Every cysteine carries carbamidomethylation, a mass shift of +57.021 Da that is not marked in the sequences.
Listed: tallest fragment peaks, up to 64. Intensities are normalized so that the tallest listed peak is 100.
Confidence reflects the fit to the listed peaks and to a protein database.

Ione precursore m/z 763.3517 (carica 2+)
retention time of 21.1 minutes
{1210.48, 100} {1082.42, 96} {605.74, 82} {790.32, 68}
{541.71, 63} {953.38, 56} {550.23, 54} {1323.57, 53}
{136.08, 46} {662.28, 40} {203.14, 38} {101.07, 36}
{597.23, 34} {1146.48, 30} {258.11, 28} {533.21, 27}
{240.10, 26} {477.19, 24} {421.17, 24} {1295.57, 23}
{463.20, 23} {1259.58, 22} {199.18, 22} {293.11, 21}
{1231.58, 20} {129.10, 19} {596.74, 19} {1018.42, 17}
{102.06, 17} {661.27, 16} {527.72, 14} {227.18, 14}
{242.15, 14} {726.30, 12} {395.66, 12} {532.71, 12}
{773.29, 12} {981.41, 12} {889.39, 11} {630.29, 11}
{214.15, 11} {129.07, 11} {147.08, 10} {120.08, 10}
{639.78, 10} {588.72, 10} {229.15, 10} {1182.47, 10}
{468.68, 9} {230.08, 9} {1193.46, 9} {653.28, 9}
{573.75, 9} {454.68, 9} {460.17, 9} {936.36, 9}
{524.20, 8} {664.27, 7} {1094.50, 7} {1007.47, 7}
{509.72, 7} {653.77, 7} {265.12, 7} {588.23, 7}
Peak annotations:
ion	m/z
y2 +IA	203.14
b2 +ND	230.08
b5 +M[+15.9949]RQ	661.27
b6 +E	790.32
b6^2	395.66
b7 +Y	953.38
b7^2	477.19
b8 +E	1082.42
b8^2	541.71
b9 +Q	1210.48
b9^2	605.74
b10 +L	1323.57
b10^2	662.28
b6-NH3	773.29
b7-NH3	936.36
b7-NH3^2	468.68
b8-H2O^2	532.71
b9-CH4SO	1146.48
b9-NH3	1193.46
b9-H2O^2	596.74
b9-NH3^2	597.23
b10-H2O^2	653.28
b10-NH3^2	653.77
a10	1295.57
internal-LI-CO	199.18
internal-QL-CO	214.15
internal-LI	227.18
internal-QE-H2O	240.10
internal-QL	242.15
internal-QE	258.11
internal-EY-CO	265.12
internal-EY	293.11
internal-QEY	421.17
imm Q	101.07
imm E	102.06
imm Y	136.08
Best match: NDM[+15.9949]RQEYEQLIA [0.99]
PTMs: oxidation on M3
Chemical formula: C63H100N18O24S
Theoretical neutral mass: 1524.6879 Da
Intensity explained: 74%
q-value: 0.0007
From protein: Keratin, type I cytoskeletal 9 (KRT9, P35527)
Position in protein: 324-335
Protein's organism: Homo sapiens
Observed mass: 1524.689 Da
Cleavage: one end was not made by the enzyme
Residues the ladder does not order: N1-D2, M3-Q5, I11-A12

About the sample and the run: This one is from Homo sapiens. Sample conditions: material: sperm; extract: acid-extracted protamines, gel bands of protamine 1 and 2. Cleavage enzyme: chymotrypsin. Measurements were performed with Orbitrap Fusion Lumos as the instrument.